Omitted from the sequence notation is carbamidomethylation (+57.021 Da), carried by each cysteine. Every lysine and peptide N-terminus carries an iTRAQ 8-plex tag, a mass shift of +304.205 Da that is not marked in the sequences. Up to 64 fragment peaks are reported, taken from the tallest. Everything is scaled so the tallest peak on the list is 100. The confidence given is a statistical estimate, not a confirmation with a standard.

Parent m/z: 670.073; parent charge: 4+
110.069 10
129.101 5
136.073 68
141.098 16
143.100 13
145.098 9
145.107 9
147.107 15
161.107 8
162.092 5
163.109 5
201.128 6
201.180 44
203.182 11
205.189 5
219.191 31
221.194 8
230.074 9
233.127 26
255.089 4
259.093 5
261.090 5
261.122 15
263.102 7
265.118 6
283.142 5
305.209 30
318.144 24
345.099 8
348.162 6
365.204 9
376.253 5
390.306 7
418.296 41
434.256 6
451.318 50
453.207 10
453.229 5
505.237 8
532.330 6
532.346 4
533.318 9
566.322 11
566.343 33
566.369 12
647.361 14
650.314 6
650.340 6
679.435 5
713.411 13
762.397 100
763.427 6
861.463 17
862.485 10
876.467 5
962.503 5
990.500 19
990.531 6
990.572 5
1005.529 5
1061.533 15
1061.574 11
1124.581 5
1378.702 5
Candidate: INDDVEAPYGYMEYFDK
Confidence: moderate, 65%
Not ruled out: LNDDVEAPYGYMEYFDK [very weak, 30%]
I/L variants: identical fragment masses.
Observed mass: 2676.263 Da
Ion assignments (first sequence):
* 318.144 = int PYG
* 390.306 = a1
* 418.296 = b1
* 451.318 = y1
* 532.346 = b2
* 566.343 = y2
* 647.361 = b3
* 650.314 = y7^2
* 713.411 = y3
* 762.397 = b4
* 861.463 = b5
* 876.467 = y4
* 962.503 = a6
* 990.500 = b6
* 1005.529 = y5
* 1061.533 = b7
* 1378.702 = b10

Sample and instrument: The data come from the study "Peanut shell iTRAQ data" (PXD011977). Species sampled: Arachis hypogaea. Sample conditions: run type: fraction series; material: shell; extract: high-pH reversed-phase peptide fraction; itraq channels: mixed treatment conditions. Digestion of the proteins employed trypsin. The spectra were recorded on TripleTOF 5600.